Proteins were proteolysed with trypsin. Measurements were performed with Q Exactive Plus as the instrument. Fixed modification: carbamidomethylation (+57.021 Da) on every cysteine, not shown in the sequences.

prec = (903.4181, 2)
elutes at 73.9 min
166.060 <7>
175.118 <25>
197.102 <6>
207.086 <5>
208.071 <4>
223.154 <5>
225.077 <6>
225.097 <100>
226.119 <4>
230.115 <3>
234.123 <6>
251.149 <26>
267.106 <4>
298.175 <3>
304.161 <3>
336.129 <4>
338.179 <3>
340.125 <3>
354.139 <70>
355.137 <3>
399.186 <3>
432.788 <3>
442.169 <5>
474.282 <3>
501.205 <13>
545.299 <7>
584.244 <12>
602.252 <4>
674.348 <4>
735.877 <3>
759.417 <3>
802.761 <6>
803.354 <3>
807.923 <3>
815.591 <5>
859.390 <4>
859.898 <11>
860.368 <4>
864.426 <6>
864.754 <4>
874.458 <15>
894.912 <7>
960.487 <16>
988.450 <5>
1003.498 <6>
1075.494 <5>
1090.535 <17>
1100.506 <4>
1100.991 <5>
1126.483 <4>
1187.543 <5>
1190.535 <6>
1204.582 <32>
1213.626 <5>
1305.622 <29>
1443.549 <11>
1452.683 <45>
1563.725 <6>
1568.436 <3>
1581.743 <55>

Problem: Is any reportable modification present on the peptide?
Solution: No modifications to list.

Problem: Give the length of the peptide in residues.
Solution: It contains 15 residues.

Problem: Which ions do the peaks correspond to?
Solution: 175.118: y1 | 197.102: a2 | 207.086: b2-H2O | 225.097: b2 | 267.106: int HE | 304.161: y2 | 336.129: b3-H2O | 354.139: b3 | 501.205: b4 | 545.299: y4 | 584.244: b5-H2O | 602.252: b5 | 674.348: y5 | 859.898: y14^2 | 874.458: y7 | 894.912: parent-NH3^2 | 1003.498: y8 | 1090.535: y9 | 1187.543: y10-NH3 | 1204.582: y10 | 1305.622: y11 | 1452.683: y12 | 1563.725: y13-H2O | 1581.743: y13

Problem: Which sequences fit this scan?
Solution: SHEFTNSESLEQLER
Estimated probability: 99%
Runners-up: none in contention

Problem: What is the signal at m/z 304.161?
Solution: m/z 304.161 is due to y2, that is, the last 2 residues (ER), charge 1+.

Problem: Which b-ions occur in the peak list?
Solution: b2, b3, b4 and b5.